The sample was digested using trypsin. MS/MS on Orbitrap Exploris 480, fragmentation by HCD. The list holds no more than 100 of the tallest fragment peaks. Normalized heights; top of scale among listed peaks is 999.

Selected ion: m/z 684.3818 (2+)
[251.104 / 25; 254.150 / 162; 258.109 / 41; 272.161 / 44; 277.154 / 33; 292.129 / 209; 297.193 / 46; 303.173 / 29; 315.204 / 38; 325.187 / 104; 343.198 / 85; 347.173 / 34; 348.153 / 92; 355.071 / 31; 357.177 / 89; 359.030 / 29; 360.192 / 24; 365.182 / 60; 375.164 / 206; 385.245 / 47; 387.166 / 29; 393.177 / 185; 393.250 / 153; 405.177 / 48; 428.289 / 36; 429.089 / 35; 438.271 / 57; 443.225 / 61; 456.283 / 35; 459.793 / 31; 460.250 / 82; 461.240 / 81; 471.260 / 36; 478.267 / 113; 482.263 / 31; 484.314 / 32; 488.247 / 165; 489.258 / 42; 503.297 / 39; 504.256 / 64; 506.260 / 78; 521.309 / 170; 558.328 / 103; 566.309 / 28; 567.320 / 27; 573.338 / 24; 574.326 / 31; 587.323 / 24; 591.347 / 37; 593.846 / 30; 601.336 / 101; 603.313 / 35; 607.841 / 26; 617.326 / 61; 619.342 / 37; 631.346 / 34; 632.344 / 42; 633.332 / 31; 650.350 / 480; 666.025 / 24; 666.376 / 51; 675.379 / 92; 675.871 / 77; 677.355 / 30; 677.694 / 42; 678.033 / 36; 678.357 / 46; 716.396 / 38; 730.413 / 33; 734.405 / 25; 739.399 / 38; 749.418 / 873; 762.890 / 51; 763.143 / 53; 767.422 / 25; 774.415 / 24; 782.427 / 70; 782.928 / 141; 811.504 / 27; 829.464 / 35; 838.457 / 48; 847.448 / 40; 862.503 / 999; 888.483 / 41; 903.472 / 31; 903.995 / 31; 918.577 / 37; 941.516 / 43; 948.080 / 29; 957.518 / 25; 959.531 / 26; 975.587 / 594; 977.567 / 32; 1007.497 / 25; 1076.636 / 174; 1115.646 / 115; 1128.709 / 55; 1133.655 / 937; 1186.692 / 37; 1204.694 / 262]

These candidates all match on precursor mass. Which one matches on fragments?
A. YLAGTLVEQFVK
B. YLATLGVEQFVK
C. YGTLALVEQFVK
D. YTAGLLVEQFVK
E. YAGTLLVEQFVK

Choice E, YAGTLLVEQFVK. Matched b and y ions: 10 for A, 8 for B, 9 for C, 11 for D and 14 for E.

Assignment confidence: 99%
Ions assigned: 254.150 [internal GTL-H2O], 258.109 [internal EQ], 272.161 [internal GTL], 292.129 [b3], 343.198 [internal AGTL], 357.177 [internal VEQ], 365.182 [a4], 375.164 [b4-H2O], 385.245 [internal GTLL], 387.166 [internal EQF-H2O], 393.177 [b4], 393.250 [y3], 405.177 [internal EQF], 478.267 [a5], 488.247 [b5-H2O], 503.297 [y4-H2O], 506.260 [b5], 521.309 [y4], 558.328 [y10-H2O++], 591.347 [a6], 593.846 [y11-H2O++], 601.336 [b6-H2O], 619.342 [b6], 632.344 [y5-H2O], 650.350 [y5], 675.379 [p-H2O++], 675.871 [p-NH3++], 749.418 [y6], 847.448 [b8], 862.503 [y7], 975.587 [y8], 1076.636 [y9], 1115.646 [y10-H2O], 1133.655 [y10], 1186.692 [y11-H2O], 1204.694 [y11]